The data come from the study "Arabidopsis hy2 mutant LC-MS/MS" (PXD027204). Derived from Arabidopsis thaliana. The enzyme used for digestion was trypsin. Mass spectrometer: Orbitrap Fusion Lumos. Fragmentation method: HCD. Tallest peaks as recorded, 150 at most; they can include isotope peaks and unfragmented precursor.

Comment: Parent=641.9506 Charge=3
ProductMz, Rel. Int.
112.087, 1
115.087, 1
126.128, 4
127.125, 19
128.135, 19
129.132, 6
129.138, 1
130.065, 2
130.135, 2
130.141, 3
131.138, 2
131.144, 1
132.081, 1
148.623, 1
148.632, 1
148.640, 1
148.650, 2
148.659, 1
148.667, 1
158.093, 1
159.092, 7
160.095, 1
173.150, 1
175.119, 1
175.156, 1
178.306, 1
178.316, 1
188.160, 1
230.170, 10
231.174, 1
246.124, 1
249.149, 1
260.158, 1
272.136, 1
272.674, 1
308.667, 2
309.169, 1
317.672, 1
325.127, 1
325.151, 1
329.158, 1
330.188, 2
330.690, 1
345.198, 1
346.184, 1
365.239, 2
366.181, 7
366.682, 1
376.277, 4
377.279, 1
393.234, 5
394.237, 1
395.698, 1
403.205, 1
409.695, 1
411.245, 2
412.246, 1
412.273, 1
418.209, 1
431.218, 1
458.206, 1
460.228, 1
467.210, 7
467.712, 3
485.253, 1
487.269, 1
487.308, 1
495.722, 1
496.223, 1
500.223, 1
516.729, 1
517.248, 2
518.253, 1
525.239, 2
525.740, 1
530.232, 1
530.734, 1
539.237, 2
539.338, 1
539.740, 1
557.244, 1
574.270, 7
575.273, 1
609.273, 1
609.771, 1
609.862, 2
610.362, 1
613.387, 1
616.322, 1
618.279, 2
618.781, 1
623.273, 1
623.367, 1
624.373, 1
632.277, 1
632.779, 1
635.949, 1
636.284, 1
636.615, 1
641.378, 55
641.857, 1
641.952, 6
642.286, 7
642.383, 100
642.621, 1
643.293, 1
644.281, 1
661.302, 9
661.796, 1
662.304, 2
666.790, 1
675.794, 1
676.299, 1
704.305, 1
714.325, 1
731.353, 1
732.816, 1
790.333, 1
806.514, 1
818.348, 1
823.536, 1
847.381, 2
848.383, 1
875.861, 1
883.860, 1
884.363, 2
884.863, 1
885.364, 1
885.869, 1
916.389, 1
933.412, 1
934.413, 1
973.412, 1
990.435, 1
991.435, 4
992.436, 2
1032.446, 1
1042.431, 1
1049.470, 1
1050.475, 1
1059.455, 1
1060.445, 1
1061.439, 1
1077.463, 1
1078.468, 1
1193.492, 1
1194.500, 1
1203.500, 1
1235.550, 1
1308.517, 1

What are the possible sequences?
[TMT6plex]-DRDDSDGSWSGGGGGGGR - 0.99

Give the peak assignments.
175.119 y1 +R
346.184 y4 +GGG
403.205 y5 +G
460.228 y6 +G
517.248 y7 +G
574.270 y8 +G
661.302 y9 +S
847.381 y10 +W
991.435 y12 +GS
1193.492 y14 +SD
1308.517 y15 +D
790.333 y17(2+) +RD
345.198 b1 +[TMT6plex]-D
616.322 b3 +RD
308.667 b3(2+)
731.353 b4 +D
366.181 b4(2+)
409.695 b5(2+) +S
933.412 b6 +D
467.210 b6(2+)
990.435 b7 +G
495.722 b7(2+)
1077.463 b8 +S
539.237 b8(2+)
632.277 b9(2+) +W
675.794 b10(2+) +S
704.305 b11(2+) +G
732.816 b12(2+) +G
818.348 b15(2+) +GGG
158.093 y1-NH3
272.136 y3-NH3
329.158 y4-NH3
500.223 y7-NH3
557.244 y8-NH3
644.281 y9-NH3
714.325 b4-NH3
916.389 b6-NH3
458.206 b6-H2O(2+)
973.412 b7-NH3
1059.455 b8-H2O
1060.445 b8-NH3
530.232 b8-H2O(2+)
623.273 b9-H2O(2+)
666.790 b10-H2O(2+)
1049.470 a8
635.949 precursor-H2O(3+)
641.952 precursor(3+)
112.087 immonium R-NH3
159.092 immonium W
230.170 intact tag
126.128 reporter ion
127.125 reporter ion
128.135 reporter ion
129.132 reporter ion
129.138 reporter ion
130.135 reporter ion
130.141 reporter ion
131.138 reporter ion
131.144 reporter ion
160.095 immonium W iso1
231.174 intact tag iso1
309.169 b3(2+) iso1
366.682 b4(2+) iso1
467.712 b6(2+) iso1
496.223 b7(2+) iso1
518.253 y7 iso1
530.734 b8-H2O(2+) iso1
539.740 b8(2+) iso1
575.273 y8 iso1
632.779 b9(2+) iso1
636.284 precursor-H2O(3+) iso1
636.615 precursor-H2O(3+) iso2
642.286 precursor(3+) iso1
642.621 precursor(3+) iso2
662.304 y9 iso1
676.299 b10(2+) iso1
848.383 y10 iso1
934.413 b6 iso1
992.436 y12 iso1
1050.475 a8 iso1
1061.439 b8-NH3 iso1
1078.468 b8 iso1
1194.500 y14 iso1